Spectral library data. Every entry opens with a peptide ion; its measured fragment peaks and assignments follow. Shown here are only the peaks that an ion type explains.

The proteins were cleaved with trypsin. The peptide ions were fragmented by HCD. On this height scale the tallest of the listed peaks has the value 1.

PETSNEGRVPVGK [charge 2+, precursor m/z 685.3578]
129.102=0.238 y1-18
130.086=0.093 y1-17
147.113=0.174 y1
169.134=0.073 internal VP-28
186.124=0.103 y2-18
197.129=0.048 internal VP
199.108=0.733 a2
204.134=0.523 y2
227.103=0.800 b2
303.203=0.044 y3
310.140=0.037 b3-18
328.151=0.225 b3
397.173=0.043 b4-18
400.256=0.405 y4
415.186=0.044 b4
436.199=0.054 b8^2+
485.733=0.142 b9^2+
499.324=0.057 y5
521.787=0.045 y10^2+
534.260=0.102 b10^2+
563.307=0.037 y11-18^2+
572.310=0.262 y11^2+
583.794=0.087 b11^2+
612.306=0.064 b12^2+
627.826=0.074 y12-18^2+
636.831=0.140 y12^2+
655.429=0.036 y6
676.352=0.229 precursor-18^2+
676.848=0.242 precursor-17^2+
712.447=0.349 y7
841.491=0.205 y8
854.366=0.039 b8-17
871.390=0.180 b8
942.464=0.206 a9
953.433=0.051 b9-17
955.532=0.293 y9
970.460=0.263 b9
1025.539=0.043 y10-17
1042.564=0.522 y10
1125.605=0.080 y11-18
1126.579=0.233 y11-17
1138.586=0.173 a11
1143.613=1.000 y11
1166.581=0.207 b11
1223.604=0.091 b12
1254.648=0.073 y12-18
1255.634=0.055 y12-17
1272.656=0.350 y12
Confidence: near certain, 99%